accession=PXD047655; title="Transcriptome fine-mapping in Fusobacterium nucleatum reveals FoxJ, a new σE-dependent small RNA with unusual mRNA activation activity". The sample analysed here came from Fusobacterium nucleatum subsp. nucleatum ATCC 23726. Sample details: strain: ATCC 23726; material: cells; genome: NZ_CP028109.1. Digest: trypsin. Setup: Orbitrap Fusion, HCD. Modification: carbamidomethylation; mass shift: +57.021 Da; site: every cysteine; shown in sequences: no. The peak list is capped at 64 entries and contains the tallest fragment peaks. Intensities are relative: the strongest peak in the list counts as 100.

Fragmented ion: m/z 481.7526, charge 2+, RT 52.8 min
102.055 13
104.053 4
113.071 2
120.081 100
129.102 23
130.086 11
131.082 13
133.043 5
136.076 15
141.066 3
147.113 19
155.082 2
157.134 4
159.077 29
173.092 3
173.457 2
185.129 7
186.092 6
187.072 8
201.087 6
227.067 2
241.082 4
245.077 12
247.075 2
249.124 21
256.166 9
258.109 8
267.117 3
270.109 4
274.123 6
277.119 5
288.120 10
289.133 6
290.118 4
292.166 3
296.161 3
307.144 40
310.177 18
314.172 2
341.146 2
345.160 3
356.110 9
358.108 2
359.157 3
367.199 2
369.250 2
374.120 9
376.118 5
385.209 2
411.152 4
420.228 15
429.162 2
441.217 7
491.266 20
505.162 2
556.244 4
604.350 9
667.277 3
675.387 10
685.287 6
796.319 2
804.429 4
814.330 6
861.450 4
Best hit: TGEALALCK, probability 99%
Mods: only the fixed ones
Theoretical neutral mass: 961.4903 Da
Precursor mass error: +0.4 ppm
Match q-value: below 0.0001
Protein: Sugar isomerase, KpsF/GutQ family (kdsD, D5REE4)
Protein positions: 206-214
Organism: Fusobacterium nucleatum
Explained peaks:
147.113 → y1
307.144 → y2
420.228 → y3
491.266 → y4
604.350 → y5
675.387 → y6
804.429 → y7
861.450 → y8
159.077 → b2
288.120 → b3
359.157 → b4
129.102 → y1-H2O
130.086 → y1-NH3
289.133 → y2-H2O
290.118 → y2-NH3
141.066 → b2-H2O
270.109 → b3-H2O
341.146 → b4-H2O
131.082 → a2
256.166 → int. ALA
258.109 → int. GEA
296.161 → int. EAL-H2O
314.172 → int. EAL
345.160 → int. ALC
369.250 → int. ALAL
385.209 → int. EALA
102.055 → imm. E
133.043 → imm. C(cam)
Likely also present: FEEDMYK [z=2] - b2 277.119, y2 310.177, y3 441.217, y4 556.244, y5 685.287, y6 814.330